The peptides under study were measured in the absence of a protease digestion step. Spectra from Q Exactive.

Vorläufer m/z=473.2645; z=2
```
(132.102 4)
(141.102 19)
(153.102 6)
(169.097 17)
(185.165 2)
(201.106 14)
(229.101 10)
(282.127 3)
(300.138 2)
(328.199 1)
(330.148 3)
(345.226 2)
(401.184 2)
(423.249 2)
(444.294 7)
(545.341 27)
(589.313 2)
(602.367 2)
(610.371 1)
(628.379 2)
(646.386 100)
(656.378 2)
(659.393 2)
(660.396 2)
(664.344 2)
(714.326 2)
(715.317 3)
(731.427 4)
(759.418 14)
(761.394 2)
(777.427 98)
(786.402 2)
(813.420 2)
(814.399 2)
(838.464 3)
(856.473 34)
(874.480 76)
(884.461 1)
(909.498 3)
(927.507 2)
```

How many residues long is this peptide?
Number of residues: 9.

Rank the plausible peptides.
APMTTVRGL
Estimated confidence: 99%
Alternatives: n/a

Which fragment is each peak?
y6 = 646.386, y7 = 777.427, y8 = 874.480, y8-H2O = 856.473, y5 = 545.341, a2 = 141.102, b2 = 169.097, internal-PM-CO = 201.106, y7-H2O = 759.418, internal-PM = 229.101, y4 = 444.294, y1 = 132.102, b3-H2O = 282.127, internal-PMT = 330.148, y3 = 345.226, y6-H2O = 628.379, b4 = 401.184, b3 = 300.138, y3-NH3 = 328.199

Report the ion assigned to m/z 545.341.
For m/z 545.341, the assignment is y5: the last 5 residues (TVRGL), charge 1+.

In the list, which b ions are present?
b2, b3 and b4.

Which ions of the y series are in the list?
y1, y3, y4, y5, y6, y7 and y8.

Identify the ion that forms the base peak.
m/z 646.386 is identified as y6, representing the last 6 residues (TTVRGL), charge 1+.